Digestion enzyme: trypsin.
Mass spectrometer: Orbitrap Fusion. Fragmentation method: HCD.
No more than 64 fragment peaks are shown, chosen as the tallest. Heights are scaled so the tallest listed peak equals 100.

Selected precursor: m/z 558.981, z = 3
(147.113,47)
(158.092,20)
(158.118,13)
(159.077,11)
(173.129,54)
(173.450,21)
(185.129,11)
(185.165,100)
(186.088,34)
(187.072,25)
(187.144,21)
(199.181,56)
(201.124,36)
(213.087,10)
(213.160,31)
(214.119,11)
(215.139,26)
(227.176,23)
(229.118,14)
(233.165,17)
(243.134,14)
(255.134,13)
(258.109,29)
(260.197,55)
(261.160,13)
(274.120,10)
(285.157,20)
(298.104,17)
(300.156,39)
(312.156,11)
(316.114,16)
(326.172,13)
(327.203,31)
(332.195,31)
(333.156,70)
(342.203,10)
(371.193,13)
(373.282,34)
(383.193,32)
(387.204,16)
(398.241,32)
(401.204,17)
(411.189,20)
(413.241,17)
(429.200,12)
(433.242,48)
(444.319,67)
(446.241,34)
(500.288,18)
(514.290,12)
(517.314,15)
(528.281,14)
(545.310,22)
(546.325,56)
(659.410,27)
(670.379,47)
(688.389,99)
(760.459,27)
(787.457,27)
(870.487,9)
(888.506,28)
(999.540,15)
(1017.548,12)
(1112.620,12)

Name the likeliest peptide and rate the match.
LVNAFLETVEDALLK
Chance of being right: 99%

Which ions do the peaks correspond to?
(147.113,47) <y1>
(158.092,20) <NA-CO internal>
(158.118,13) <?>
(159.077,11) <DA-CO internal>
(173.129,54) <TV-CO internal>
(173.450,21) <?>
(185.129,11) <AL internal>
(185.165,100) <a2>
(186.088,34) <NA internal>
(187.072,25) <DA internal>
(187.144,21) <y3++>
(199.181,56) <LL-CO internal>
(201.124,36) <TV internal>
(213.087,10) <?>
(213.160,31) <b2>
(214.119,11) <VN internal>
(215.139,26) <LE-CO internal>
(227.176,23) <LL internal>
(229.118,14) <VE internal>
(233.165,17) <FL-CO internal>
(243.134,14) <LE internal>
(255.134,13) <?>
(258.109,29) <?>
(260.197,55) <y2>
(261.160,13) <FL internal>
(274.120,10) <?>
(285.157,20) <VNA internal>
(298.104,17) <EDA-H2O internal>
(300.156,39) <DAL internal>
(312.156,11) <?>
(316.114,16) <EDA internal>
(326.172,13) <?>
(327.203,31) <b3>
(332.195,31) <AFL internal>
(333.156,70) <NAF internal>
(342.203,10) <?>
(371.193,13) <?>
(373.282,34) <y3>
(383.193,32) <?>
(387.204,16) <?>
(398.241,32) <b4>
(401.204,17) <?>
(411.189,20) <?>
(413.241,17) <DALL internal>
(429.200,12) <EDAL internal>
(433.242,48) <?>
(444.319,67) <y4>
(446.241,34) <NAFL internal>
(500.288,18) <?>
(514.290,12) <?>
(517.314,15) <a5>
(528.281,14) <b5-NH3>
(545.310,22) <b5>
(546.325,56) <?>
(659.410,27) <?>
(670.379,47) <y6-H2O>
(688.389,99) <y6>
(760.459,27) <?>
(787.457,27) <y7>
(870.487,9) <?>
(888.506,28) <y8>
(999.540,15) <y9-H2O>
(1017.548,12) <y9>
(1112.620,12) <y10-H2O>